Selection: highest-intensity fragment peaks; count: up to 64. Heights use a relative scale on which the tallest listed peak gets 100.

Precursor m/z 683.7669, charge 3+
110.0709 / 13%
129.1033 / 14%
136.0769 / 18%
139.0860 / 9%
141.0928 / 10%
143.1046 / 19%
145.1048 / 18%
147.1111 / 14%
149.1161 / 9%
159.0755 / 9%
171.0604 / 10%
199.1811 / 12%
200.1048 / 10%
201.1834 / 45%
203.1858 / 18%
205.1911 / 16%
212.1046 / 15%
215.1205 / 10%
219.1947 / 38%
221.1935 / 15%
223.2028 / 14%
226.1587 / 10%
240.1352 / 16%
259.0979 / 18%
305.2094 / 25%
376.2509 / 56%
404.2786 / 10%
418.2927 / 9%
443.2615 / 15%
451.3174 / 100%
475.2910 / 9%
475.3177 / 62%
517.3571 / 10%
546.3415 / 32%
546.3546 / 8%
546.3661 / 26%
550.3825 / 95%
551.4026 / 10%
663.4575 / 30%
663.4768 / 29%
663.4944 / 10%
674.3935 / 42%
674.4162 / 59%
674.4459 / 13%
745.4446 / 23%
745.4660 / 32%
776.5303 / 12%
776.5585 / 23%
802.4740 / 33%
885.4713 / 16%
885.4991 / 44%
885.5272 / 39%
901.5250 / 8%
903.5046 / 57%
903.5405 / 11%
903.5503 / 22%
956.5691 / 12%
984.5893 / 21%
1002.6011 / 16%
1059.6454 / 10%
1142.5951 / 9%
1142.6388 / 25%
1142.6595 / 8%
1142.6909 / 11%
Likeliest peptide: (+304.21)-AVAQAGTVGTLLIVK(+304.21), firm
Modified residues: an iTRAQ 8-plex tag on the N-terminus and an iTRAQ 8-plex tag on K15
Chemical formula: C79[13C]14H165N23[15N]2O25
Bond coverage: 12 of 14
Protein: Triokinase/FMN cyclase (TKFC, A0ABI8AB51)
Location: 95-109
Observed mass: 2048.279 Da
Stretches of unproven order: G9-L11
Peak labels: 159.0755 int GT, 200.1048 int AQ, 226.1587 y1++, 376.2509 b1+, 451.3174 y1+, 475.3177 b2+, 546.3546 b3+, 550.3825 y2+, 663.4768 y3+, 674.4162 b4+, 745.4446 b5+, 776.5585 y4+, 802.4740 b6+, 885.4991 b7-H2O+, 903.5046 b7+, 984.5893 b8-H2O+, 1002.6011 b8+, 1142.6388 b10-H2O+

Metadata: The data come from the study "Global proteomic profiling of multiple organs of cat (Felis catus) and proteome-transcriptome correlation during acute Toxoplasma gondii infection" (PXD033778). Biological source: Felis catus. Conditions of this sample: time: 7 days post-infection. Digestion was done with trypsin. MS used: TripleTOF 5600.